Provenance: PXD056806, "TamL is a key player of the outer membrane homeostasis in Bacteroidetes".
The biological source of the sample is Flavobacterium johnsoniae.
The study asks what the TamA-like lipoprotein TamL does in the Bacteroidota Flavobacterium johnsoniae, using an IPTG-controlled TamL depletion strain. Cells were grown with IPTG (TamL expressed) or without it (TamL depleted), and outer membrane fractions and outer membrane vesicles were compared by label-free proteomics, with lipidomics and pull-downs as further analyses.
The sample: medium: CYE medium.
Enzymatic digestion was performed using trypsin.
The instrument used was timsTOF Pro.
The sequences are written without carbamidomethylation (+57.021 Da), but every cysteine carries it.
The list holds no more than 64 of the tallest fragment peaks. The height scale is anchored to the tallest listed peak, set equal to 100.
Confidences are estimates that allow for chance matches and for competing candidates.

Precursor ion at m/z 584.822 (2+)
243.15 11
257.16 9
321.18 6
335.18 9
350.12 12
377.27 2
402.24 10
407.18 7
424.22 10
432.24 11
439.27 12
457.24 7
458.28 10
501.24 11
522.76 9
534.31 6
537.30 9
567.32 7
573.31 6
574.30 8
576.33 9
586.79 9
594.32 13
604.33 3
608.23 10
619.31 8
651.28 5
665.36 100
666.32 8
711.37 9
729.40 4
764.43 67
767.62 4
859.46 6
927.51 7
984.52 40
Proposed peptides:
  ALGYVAGINYK: secure, 99%
Modifications: none | Bond coverage: 8 of 10 | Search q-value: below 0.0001 | From protein: Tetratricopeptide repeat protein (SAMN05444388_109159, A0A1M5S7X6) | Location: 247-257 | Taxon: Flavobacterium johnsoniae | Residues whose order the peaks leave open: A1-L2, Y10-K11
Annotation: y3 at 424.22; y4 at 537.30; y5 at 594.32; y6 at 665.36; y7 at 764.43; b9 at 859.46; y8 at 927.51; y9 at 984.52